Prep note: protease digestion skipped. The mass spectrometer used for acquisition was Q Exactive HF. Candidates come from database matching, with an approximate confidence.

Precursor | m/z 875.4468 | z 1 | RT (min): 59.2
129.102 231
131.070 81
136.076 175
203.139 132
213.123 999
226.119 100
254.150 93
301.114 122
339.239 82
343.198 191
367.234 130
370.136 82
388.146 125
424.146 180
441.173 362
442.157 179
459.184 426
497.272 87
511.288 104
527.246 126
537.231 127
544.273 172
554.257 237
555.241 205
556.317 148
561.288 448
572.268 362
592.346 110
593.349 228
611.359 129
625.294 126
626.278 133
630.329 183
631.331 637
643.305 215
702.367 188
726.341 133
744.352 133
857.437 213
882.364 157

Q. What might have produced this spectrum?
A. SANDAIATL (confidence 99%)

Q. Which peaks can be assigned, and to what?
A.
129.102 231 n/a
131.070 81 n/a
136.076 175 n/a
203.139 132 n/a
213.123 999 n/a
226.119 100 n/a
254.150 93 n/a
301.114 122 internal-AND
339.239 82 n/a
343.198 191 n/a
367.234 130 n/a
370.136 82 b4-H2O
388.146 125 b4
424.146 180 n/a
441.173 362 b5-H2O
442.157 179 b5-NH3
459.184 426 b5
497.272 87 n/a
511.288 104 n/a
527.246 126 n/a
537.231 127 n/a
544.273 172 a6
554.257 237 b6-H2O
555.241 205 b6-NH3
556.317 148 n/a
561.288 448 n/a
572.268 362 b6
592.346 110 n/a
593.349 228 n/a
611.359 129 n/a
625.294 126 b7-H2O
626.278 133 b7-NH3
630.329 183 n/a
631.331 637 n/a
643.305 215 b7
702.367 188 n/a
726.341 133 b8-H2O
744.352 133 b8
857.437 213 parent-H2O
882.364 157 n/a

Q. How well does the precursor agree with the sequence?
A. Using the theoretical m/z of 875.4469, one obtains an error of -0.1 ppm.

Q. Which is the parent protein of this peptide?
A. RNA-binding protein 45 (RBM45, Q8IUH3, Homo sapiens), residues 439 to 447.

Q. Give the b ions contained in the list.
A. b4, b5, b6, b7 and b8.

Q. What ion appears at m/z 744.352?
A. m/z 744.352 is assigned as b8, that is, the first 8 residues (SANDAIAT), charge 1+.